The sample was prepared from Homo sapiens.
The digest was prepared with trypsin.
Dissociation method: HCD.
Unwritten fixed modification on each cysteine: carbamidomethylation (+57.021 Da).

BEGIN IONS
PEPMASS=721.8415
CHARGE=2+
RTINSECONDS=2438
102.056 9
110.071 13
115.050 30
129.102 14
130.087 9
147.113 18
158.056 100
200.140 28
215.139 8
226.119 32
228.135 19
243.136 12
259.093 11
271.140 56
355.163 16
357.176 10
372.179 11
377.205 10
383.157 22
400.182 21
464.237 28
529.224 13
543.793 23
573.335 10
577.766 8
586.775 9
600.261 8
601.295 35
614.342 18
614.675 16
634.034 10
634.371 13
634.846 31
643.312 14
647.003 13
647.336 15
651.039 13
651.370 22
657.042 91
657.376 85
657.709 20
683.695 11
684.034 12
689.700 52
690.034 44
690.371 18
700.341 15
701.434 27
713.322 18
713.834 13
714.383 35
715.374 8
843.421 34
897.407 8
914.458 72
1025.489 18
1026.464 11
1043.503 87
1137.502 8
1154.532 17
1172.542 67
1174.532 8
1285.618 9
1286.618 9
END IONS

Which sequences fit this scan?
[+43.0058]-NLEEAELHSTEK (0.99)

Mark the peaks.
- 102.056: E immonium
- 110.071: H immonium
- 129.102: y1-H2O
- 130.087: y1-NH3
- 147.113: y1
- 158.056: b1
- 215.139: int. LE-CO
- 243.136: int. LE
- 259.093: int. EE
- 271.140: b2
- 372.179: int. LEE
- 377.205: y3
- 383.157: b3-NH3
- 400.182: b3
- 464.237: y4
- 529.224: b4
- 577.766: y10-H2O(2+)
- 586.775: y10(2+)
- 600.261: b5
- 601.295: y5
- 643.312: y11(2+)
- 713.322: precursor-NH3(2+)
- 714.383: y6
- 843.421: y7
- 914.458: y8
- 1025.489: y9-H2O
- 1026.464: y9-NH3
- 1043.503: y9
- 1154.532: y10-H2O
- 1172.542: y10
- 1285.618: y11
- 1286.618: y11 13C

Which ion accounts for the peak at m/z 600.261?
The ion observed at m/z 600.261 is b5. It represents the first 5 residues (NLEEA), charge 1+.

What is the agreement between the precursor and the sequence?
The mass error is 0.0 ppm, as the calculated m/z is 721.8415.

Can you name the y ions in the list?
y1, y3, y4, y5, y6, y7, y8, y9, y10 and y11.